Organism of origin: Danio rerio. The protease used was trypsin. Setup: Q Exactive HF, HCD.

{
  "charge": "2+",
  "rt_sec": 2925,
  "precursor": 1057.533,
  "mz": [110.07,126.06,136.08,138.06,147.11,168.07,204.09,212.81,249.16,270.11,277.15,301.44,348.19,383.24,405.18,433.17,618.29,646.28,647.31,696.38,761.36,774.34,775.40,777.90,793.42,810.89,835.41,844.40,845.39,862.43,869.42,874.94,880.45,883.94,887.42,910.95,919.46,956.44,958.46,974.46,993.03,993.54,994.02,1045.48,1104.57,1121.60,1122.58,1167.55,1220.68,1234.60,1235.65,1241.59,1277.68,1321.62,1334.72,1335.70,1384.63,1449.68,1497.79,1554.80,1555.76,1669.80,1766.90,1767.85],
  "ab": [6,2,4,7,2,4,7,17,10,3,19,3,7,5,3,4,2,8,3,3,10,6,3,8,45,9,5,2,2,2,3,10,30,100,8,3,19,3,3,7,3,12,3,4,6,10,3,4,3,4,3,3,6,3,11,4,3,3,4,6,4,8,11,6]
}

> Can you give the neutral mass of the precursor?
2113.051 Da, found by subtracting 1.00728 from the m/z and multiplying the difference by 2.

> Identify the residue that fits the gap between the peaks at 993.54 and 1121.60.
Gap of 128.06 observed, consistent with residue mass 128.06 for glutamine (Q).

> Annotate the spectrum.
147.11 (y1 +K), 383.24 (y3 +HV), 696.38 (y6 +PSE), 793.42 (y7 +P), 880.45 (y8 +S), 993.54 (y9 +I), 1121.60 (y10 +Q), 1220.68 (y11 +V), 1277.68 (y12 +G), 1334.72 (y13 +G), 1497.79 (y14 +Y), 1554.80 (y15 +G), 777.90 (y15²⁺), 1669.80 (y16 +N(deam)), 835.41 (y16²⁺), 1766.90 (y17 +P), 883.94 (y17²⁺), 919.46 (y18²⁺ +A), 277.15 (b2 +YL), 348.19 (b3 +A), 1234.60 (b12), 1321.62 (b13 +S), 775.40 (y7-H2O), 862.43 (y8-H2O), 1104.57 (y10-NH3), 874.94 (y17-H2O²⁺), 910.95 (y18-NH3²⁺), 249.16 (a2), 270.11 (PN(deam)G internal), 433.17 (PN(deam)GY internal), 110.07 (imm. H), 136.08 (imm. Y)

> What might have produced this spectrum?
YLAPN(deam)GYGGVQISPPSEHVK 99%

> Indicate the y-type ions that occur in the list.
y1, y3, y6, y7, y8, y9, y10, y11, y12, y13, y14, y15, y16, y17 and y18.

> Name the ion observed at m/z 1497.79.
The peak at m/z 1497.79 comes from y14, that is, the last 14 residues (YGGVQISPPSEHVK), charge 1+.